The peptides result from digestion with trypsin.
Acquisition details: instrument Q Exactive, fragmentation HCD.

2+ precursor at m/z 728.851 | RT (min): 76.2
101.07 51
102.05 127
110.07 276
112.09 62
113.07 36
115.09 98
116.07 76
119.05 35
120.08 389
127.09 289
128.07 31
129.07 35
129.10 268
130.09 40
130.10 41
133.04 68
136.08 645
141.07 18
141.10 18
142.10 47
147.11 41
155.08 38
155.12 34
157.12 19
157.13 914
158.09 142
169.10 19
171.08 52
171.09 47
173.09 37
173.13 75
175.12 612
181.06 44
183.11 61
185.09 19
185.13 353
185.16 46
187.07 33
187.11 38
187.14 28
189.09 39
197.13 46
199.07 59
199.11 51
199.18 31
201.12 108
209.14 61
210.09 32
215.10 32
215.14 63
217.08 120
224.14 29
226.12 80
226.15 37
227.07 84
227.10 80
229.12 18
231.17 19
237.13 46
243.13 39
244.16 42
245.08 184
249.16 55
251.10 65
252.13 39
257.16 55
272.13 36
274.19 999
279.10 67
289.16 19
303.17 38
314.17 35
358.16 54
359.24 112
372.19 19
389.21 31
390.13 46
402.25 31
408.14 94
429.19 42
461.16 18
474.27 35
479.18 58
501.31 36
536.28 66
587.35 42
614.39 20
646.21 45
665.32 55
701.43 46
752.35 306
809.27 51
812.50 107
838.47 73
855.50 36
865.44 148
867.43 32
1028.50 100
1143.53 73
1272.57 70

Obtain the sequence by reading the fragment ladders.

The neutral mass of the precursor (m/z 728.851, 2+) is 1455.687 Da.

y series, read from the C-terminus, starting from water plus a proton (19.018):
y1 175.12: +156.10 = R
y2 274.19: +99.07 = V
y3 389.21: +115.02 = a mass that would fit D
y4 536.28: +147.07 = F
y5 665.32: +129.04 = E
y6 752.35: +87.03 = S
y7 865.44: +113.09 = L/I
y8 1028.50: +163.06 = Y
y9 1143.53: +115.03 = D
y10 1272.57: +129.04 = E
What remains between the final y ion and the whole peptide (MH+)? 184.12 = possibly A + L/I (order not shown)

b ladder from the N-terminus, baseline proton = 1.007:
b2 185.13: +184.12 = possibly A + L/I (order not shown)
b3 314.17: +129.04 = E
b4 429.19: +115.02 = D

These steps get as far as <184.12>EDYLSEF<115.02>VR, leaving the gaps open. Each L may be isoleucine.

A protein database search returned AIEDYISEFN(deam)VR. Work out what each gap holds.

AI weighs 184.121, for the gap of 184.12.
N(deam) weighs 115.027, for the gap of 115.02.
The peptide's calculated mass is 1455.688 Da.

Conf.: 99%
Peak annotations:
ion	m/z
imm E	102.05
imm R-NH3	112.09
imm F	120.08
imm Y	136.08
a(2)	157.13
y(1)-NH3	158.09
internal-IS-CO	173.13
y(1)	175.12
internal-IS-H2O	183.11
b(2)	185.13
internal-N(deam)V-CO	187.11
internal-SE-CO	189.09
internal-SE-H2O	199.07
internal-IS	201.12
internal-N(deam)V	215.10
internal-IE-CO	215.14
internal-SE	217.08
internal-ED-H2O	227.07
internal-IE	243.13
internal-ED	245.08
internal-DY-CO	251.10
y(2)-NH3	257.16
y(2)	274.19
internal-DY	279.10
b(3)	314.17
internal-IED	358.16
y(3)-NH3	372.19
y(3)	389.21
internal-EDY-H2O	390.13
internal-EDY	408.14
b(4)	429.19
internal-SEFN(deam)	479.18
y(4)	536.28
y(5)	665.32
y(6)	752.35
y(7)	865.44
y(8)	1028.50
y(9)	1143.53
y(10)	1272.57